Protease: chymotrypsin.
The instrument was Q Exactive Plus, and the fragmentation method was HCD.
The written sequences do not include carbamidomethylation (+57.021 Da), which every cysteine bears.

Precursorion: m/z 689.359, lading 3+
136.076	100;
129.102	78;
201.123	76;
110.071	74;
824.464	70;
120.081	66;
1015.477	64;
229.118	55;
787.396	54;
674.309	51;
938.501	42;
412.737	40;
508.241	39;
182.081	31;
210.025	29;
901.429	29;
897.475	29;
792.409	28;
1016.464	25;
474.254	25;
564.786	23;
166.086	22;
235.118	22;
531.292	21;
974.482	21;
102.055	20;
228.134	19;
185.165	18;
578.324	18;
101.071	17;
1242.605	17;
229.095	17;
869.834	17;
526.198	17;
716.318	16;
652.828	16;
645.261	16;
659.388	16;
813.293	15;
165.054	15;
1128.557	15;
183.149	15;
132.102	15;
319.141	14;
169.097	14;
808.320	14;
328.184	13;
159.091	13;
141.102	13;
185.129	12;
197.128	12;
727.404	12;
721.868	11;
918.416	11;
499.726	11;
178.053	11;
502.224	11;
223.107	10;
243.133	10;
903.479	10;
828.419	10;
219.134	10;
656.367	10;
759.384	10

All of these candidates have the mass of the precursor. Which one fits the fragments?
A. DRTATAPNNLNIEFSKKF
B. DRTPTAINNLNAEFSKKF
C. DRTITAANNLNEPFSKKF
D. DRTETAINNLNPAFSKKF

D - DRTETAINNLNPAFSKKF. Matches among the b and y ions: 2 for A, 2 for B, 2 for C and 15 for D.

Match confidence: firm
Assignments:
166.086	y1
656.367	y5
727.404	y6
824.464	y7
412.737	y7++
938.501	y8
502.224	b4
674.309	b6
787.396	b7
901.429	b8
1015.477	b9
508.241	b9++
1128.557	b10
564.786	b10++
1242.605	b11
499.726	b9-NH3++
531.292	internal PAFSK
659.388	internal PAFSKK
102.055	Imm-E
120.081	Imm-F